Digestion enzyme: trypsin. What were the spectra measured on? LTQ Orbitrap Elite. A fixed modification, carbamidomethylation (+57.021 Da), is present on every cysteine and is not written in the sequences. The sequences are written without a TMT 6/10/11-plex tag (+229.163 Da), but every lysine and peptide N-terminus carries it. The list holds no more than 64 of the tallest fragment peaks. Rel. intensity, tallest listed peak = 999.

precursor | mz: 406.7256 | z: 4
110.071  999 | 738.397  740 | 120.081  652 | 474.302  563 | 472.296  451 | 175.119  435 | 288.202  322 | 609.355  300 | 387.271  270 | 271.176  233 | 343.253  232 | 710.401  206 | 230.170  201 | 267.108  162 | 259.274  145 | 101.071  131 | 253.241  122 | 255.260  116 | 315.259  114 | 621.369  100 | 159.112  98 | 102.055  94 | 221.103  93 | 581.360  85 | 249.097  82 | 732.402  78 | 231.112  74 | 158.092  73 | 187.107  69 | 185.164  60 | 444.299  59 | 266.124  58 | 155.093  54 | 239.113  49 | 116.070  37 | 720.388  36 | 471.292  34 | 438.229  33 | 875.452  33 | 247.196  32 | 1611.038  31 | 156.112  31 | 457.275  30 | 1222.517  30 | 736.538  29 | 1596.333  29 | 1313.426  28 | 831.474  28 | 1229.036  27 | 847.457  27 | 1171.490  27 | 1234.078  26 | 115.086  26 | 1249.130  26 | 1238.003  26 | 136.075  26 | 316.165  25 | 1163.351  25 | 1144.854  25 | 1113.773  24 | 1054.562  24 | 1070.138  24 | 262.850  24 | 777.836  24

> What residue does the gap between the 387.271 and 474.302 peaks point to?
gap=87.031; residue=serine (S); residue mass=87.032

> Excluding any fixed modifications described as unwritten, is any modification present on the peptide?
Modifications to report: none.

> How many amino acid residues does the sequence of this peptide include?
The peptide has 11 residues.

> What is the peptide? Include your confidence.
IEHEHQFSVIR - secure, 99%

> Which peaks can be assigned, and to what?
y1 +R = 175.12, y2 +I = 288.20, y3 +V = 387.27, y4 +S = 474.30, y5 +F = 621.37, b1 +I = 343.25, b2 +E = 472.30, b3 +H = 609.36, b4 +E = 738.40, b5 +H = 875.45, b5^2 = 438.23, y1-NH3 = 158.09, y2-NH3 = 271.18, y4-NH3 = 457.28, y6-NH3 = 732.40, b4-H2O = 720.39, a1 = 315.26, a2 = 444.30, a3 = 581.36, a4 = 710.40, a5 = 847.46, int(SV-CO) = 159.11, int(SV) = 187.11, int(EH-CO) = 239.11, int(EH-H2O) = 249.10, int(HQ) = 266.12, int(EH) = 267.11, imm(Q) = 101.07, imm(E) = 102.06, imm(H) = 110.07, imm(F) = 120.08, intact tag = 230.17

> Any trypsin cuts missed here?
The peptide contains none.

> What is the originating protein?
P-type Ca(2+) transporter (MGAL_10B007397, A0A8B6GRE3), residues 173 to 183.